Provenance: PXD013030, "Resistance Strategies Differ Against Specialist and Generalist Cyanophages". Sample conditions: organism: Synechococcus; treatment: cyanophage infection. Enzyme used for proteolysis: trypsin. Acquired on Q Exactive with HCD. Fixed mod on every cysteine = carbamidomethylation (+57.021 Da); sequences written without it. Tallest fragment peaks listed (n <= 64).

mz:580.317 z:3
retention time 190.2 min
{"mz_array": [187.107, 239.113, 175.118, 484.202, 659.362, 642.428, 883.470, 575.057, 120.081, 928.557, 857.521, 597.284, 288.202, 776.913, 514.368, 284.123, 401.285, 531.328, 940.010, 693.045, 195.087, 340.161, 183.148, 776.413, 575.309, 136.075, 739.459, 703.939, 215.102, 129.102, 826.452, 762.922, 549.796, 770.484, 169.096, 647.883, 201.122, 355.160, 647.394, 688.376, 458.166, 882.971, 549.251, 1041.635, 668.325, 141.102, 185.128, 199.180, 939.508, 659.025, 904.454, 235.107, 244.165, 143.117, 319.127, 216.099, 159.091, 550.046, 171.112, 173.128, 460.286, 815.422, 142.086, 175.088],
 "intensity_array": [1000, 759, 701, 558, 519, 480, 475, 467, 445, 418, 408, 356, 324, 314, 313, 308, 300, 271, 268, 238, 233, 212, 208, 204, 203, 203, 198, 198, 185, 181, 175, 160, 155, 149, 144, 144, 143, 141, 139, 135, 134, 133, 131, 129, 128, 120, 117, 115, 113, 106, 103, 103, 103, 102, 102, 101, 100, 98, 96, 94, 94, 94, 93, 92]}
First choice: DVPADAEIASQQLLIR
Match probability: 99%
Calculated monoisotopic mass: 1737.9261 Da; Cleavages seen: 10 of 15; Residues the ladder does not order: D1-V2, P3-E7
Labelled peaks: 175.118 -> y1, 288.202 -> y2, 401.285 -> y3, 514.368 -> y4, 642.428 -> y5, 770.484 -> y6, 857.521 -> y7, 928.557 -> y8, 1041.635 -> y9, 762.922 -> y14(2+), 215.102 -> b2, 187.107 -> a2, 284.123 -> int. PAD, 355.160 -> int. PADA, 484.202 -> int. PADAE, 597.284 -> int. PADAEI